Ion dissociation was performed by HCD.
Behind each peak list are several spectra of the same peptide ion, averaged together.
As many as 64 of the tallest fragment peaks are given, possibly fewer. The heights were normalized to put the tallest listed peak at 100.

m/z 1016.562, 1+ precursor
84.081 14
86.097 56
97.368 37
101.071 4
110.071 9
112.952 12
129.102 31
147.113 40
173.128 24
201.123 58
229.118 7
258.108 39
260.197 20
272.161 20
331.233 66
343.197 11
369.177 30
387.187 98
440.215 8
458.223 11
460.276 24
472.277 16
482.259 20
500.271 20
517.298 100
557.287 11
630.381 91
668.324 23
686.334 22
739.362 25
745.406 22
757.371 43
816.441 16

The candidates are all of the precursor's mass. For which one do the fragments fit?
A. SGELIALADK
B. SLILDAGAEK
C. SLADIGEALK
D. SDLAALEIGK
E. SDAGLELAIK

Option C: SLADIGEALK. Matched b and y ions per candidate: 5 for A, 3 for B, 15 for C, 4 for D and 5 for E.

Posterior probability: 99%
Annotated peaks: 84.081 is imm(K-17) | 86.097 is imm(L/I) | 129.102 is y(1)-18 | 147.113 is y(1) | 173.128 is a(2) | 201.123 is b(2) | 229.118 is internal DI | 258.108 is internal GEA | 260.197 is y(2) | 272.161 is b(3) | 331.233 is y(3) | 387.187 is b(4) | 460.276 is y(4) | 472.277 is a(5) | 482.259 is b(5)-18 | 500.271 is b(5) | 517.298 is y(5) | 557.287 is b(6) | 630.381 is y(6) | 668.324 is b(7)-18 | 686.334 is b(7) | 739.362 is b(8)-18 | 745.406 is y(7) | 757.371 is b(8) | 816.441 is y(8)